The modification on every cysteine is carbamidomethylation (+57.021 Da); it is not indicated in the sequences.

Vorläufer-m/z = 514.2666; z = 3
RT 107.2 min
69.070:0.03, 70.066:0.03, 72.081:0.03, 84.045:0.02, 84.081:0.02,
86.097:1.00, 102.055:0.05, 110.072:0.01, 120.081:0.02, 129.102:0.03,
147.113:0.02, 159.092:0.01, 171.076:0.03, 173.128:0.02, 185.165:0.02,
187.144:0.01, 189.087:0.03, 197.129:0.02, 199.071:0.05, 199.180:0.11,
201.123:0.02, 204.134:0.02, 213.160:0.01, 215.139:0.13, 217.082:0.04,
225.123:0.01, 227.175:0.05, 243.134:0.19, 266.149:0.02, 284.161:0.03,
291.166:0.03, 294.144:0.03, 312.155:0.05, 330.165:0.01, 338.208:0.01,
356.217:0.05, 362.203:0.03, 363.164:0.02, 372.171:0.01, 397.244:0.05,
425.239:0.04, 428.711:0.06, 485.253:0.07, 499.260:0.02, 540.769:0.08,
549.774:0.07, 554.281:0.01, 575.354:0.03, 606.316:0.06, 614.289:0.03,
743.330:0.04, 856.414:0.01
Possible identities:
* ESIIELLEDHASGK [firm, 99%]
Modified residues: none; Chemical formula: C66H109N17O25; Theoretical neutral mass: 1539.7781 Da; Precursor mass error: -0.1 ppm; Bonds covered: 12 of 13; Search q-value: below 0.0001; Protein match: Branched-chain-amino-acid transaminase (CNAG_05664, J9W4B8); Measured neutral mass: 1539.778 Da; Residues whose order the peaks leave open: E1-S2
Assigned peaks:
69.070:0.03 (n/a), 70.066:0.03 (n/a), 72.081:0.03 (n/a), 84.045:0.02 (immonium E-18), 84.081:0.02 (immonium K-17),
86.097:1.00 (immonium L/I), 102.055:0.05 (a(1)), 110.072:0.01 (immonium H), 120.081:0.02 (n/a), 129.102:0.03 (y(1)-18),
147.113:0.02 (y(1)), 159.092:0.01 (n/a), 171.076:0.03 (n/a), 173.128:0.02 (internal SI-28), 185.165:0.02 (n/a),
187.144:0.01 (n/a), 189.087:0.03 (a(2)), 197.129:0.02 (n/a), 199.071:0.05 (b(2)-18), 199.180:0.11 (internal II-28),
201.123:0.02 (internal SI), 204.134:0.02 (y(2)), 213.160:0.01 (n/a), 215.139:0.13 (internal IE-28), 217.082:0.04 (b(2)),
225.123:0.01 (internal IE-18), 227.175:0.05 (internal II), 243.134:0.19 (internal IE), 266.149:0.02 (n/a), 284.161:0.03 (n/a),
291.166:0.03 (y(3)), 294.144:0.03 (n/a), 312.155:0.05 (b(3)-18), 330.165:0.01 (b(3)), 338.208:0.01 (internal IIE-18),
356.217:0.05 (internal IIE), 362.203:0.03 (y(4)), 363.164:0.02 (y(7)-18(2+)), 372.171:0.01 (y(7)(2+)), 397.244:0.05 (n/a),
425.239:0.04 (b(4)-18), 428.711:0.06 (y(8)(2+)), 485.253:0.07 (y(9)(2+)), 499.260:0.02 (y(5)), 540.769:0.08 (y(10)-18(2+)),
549.774:0.07 (y(10)(2+)), 554.281:0.01 (b(5)-18), 575.354:0.03 (n/a), 606.316:0.06 (y(11)(2+)), 614.289:0.03 (y(6)),
743.330:0.04 (y(7)), 856.414:0.01 (y(8))

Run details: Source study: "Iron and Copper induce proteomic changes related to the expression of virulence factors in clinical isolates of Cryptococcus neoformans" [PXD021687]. Sample origin: Cryptococcus neoformans VNI. Conditions of this sample: strain: clinical isolate 2807 (VNI); material: cytoplasmic protein extract of yeast cells; medium: minimal medium. Digestion was done with trypsin. Data were collected on Q Exactive HF.